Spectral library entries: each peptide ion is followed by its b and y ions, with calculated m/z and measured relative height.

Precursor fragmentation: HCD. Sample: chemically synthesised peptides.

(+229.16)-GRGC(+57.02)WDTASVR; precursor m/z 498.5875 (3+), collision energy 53
175.12 [999] <y1>
222.15 [90] <b2^2>
250.66 [50] <b3^2>
274.19 [110] <y2>
287.19 [130] <b1>
330.68 [50] <b4^2>
361.22 [120] <y3>
432.26 [160] <y4>
481.23 [509] <b6^2>
500.31 [180] <b3>
531.75 [60] <b7^2>
533.30 [270] <y5>
648.33 [100] <y6>
660.34 [40] <b4>
834.41 [30] <y7>
961.45 [40] <b6>

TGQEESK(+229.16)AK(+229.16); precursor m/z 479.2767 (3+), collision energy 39
159.08 [160] <b2>
287.14 [90] <b3>
376.28 [190] <y1>
402.79 [240] <y3^2>
416.18 [20] <b4>
446.31 [769] <y4^2>
447.31 [390] <y2>
510.83 [759] <y5^2>
575.35 [999] <y6^2>
639.38 [130] <y7^2>
667.89 [160] <y8^2>

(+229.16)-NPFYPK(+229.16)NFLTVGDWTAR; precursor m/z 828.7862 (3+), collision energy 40
175.12 [539] <y1>
246.16 [70] <y2>
344.21 [999] <b1>
347.20 [40] <y3>
441.27 [150] <b2>
533.28 [989] <y4>
588.33 [420] <b3>
603.36 [80] <b6^2>
648.31 [30] <y5>
660.38 [180] <b7^2>
705.33 [150] <y6>
733.91 [120] <b8^2>
751.40 [300] <b4>
790.46 [120] <b9^2>
804.40 [130] <y7>
818.95 [30] <y12^2>
840.98 [70] <b10^2>
867.48 [280] <y13^2>
905.45 [210] <y8>
949.01 [100] <y14^2>
976.54 [170] <b13^2>
1018.53 [180] <y9>
1071.07 [110] <y16^2>
1155.62 [50] <b16^2>
1165.60 [200] <y10>
1279.64 [140] <y11>